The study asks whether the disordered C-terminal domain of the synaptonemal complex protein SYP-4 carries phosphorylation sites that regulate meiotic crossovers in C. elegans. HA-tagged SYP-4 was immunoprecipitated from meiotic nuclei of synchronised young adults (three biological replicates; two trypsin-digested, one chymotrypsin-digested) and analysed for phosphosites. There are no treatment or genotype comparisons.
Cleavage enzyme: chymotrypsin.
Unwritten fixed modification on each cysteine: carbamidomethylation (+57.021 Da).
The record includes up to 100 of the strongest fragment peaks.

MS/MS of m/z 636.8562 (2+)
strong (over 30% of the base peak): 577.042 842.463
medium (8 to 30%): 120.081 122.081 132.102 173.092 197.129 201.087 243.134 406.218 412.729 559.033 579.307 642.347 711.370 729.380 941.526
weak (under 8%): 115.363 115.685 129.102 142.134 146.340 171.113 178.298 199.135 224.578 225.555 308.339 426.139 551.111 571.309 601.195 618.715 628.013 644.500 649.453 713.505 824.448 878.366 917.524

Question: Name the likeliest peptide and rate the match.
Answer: KVDDLASLVAEL 0.99

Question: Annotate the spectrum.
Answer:
- 132.102: y_1
- 243.134: y_2-18
- 412.729: b_8-18^2
- 571.309: b_5
- 642.347: b_6
- 711.370: b_7-18
- 729.380: b_7
- 824.448: b_8-18
- 842.463: b_8
- 941.526: b_9

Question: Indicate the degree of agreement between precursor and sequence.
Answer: Using the theoretical m/z of 636.8559, one obtains an error of +0.4 ppm.

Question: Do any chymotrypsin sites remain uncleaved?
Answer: Cleavage did not occur after L5 and L8; the total is 2.

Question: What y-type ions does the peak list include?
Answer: y1.